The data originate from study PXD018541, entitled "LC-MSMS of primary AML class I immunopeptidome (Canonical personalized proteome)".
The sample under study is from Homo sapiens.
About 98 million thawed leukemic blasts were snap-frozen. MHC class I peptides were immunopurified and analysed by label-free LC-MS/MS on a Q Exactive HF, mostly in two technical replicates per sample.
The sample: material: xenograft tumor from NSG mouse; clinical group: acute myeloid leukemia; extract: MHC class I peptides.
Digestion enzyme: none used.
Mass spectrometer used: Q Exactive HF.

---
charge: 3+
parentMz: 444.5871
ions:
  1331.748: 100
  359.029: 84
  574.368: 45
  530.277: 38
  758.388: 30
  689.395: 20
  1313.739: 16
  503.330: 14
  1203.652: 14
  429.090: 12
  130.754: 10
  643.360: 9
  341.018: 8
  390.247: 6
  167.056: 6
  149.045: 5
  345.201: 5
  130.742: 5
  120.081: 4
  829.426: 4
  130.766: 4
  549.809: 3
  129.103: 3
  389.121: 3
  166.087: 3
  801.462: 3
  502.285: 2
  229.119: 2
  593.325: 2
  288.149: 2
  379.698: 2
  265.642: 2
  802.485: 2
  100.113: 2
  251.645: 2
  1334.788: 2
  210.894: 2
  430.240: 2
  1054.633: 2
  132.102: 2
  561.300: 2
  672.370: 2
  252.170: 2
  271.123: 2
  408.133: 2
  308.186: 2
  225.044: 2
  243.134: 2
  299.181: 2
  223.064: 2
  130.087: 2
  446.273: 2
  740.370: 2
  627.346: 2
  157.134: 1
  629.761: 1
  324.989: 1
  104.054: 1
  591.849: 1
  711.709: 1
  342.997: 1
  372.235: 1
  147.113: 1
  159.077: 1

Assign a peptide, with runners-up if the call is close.
MRLELDALRSK
Estimated probability: 99%
Other possibilities: nothing close

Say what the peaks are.
147.113 y1
390.247 y3
503.330 y4
252.170 y4(2+)
574.368 y5
689.395 y6
345.201 y6(2+)
802.485 y7
288.149 b2
530.277 b4
265.642 b4(2+)
643.360 b5
758.388 b6
379.698 b6(2+)
829.426 b7
549.809 b9(2+)
593.325 b10(2+)
129.103 y1-18
130.087 y1-17
372.235 y3-18
672.370 y6-17
591.849 y10-18(2+)
271.123 b2-17
740.370 b6-18
502.285 a4
1331.748 precursor
104.054 imm M

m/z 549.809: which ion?
At m/z 549.809 the ion is b9(2+), which denotes the first 9 residues (MRLELDALR), charge 2+.

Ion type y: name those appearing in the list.
y1, y3, y4, y5, y6 and y7.

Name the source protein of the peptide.
Transcription factor MafK (MAFK, O60675), residues 100 to 110.

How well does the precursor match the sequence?
Since the calculated m/z is 444.5870, the error works out to +0.3 ppm.